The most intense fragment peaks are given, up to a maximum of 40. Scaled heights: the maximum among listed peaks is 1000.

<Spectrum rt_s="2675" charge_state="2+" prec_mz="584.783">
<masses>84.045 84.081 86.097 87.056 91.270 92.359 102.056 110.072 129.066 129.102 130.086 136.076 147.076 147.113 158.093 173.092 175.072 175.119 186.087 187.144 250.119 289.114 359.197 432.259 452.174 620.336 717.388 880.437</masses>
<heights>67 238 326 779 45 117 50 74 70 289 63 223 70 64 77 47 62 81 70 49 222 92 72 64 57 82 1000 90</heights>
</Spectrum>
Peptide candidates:
* SSNYPSTVASR [0.99]
Modifications: none | Calculated mass: 1167.5520 Da | Intensity explained: 61% | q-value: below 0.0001
Peak annotations: 175.119 = y1, 432.259 = y4, 620.336 = y6, 717.388 = y7, 359.197 = y7^2+, 880.437 = y8, 175.072 = b2, 289.114 = b3, 452.174 = b4, 158.093 = y1-17, 147.076 = a2, 87.056 = Imm-N, 136.076 = Imm-Y

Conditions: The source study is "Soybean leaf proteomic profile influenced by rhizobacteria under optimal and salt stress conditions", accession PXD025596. Origin (species): Glycine max. The sample: material: leaf; setting: growth chamber, vermiculite; time: 28 days after planting. For digestion, trypsin was used. Instrument | Q Exactive HF.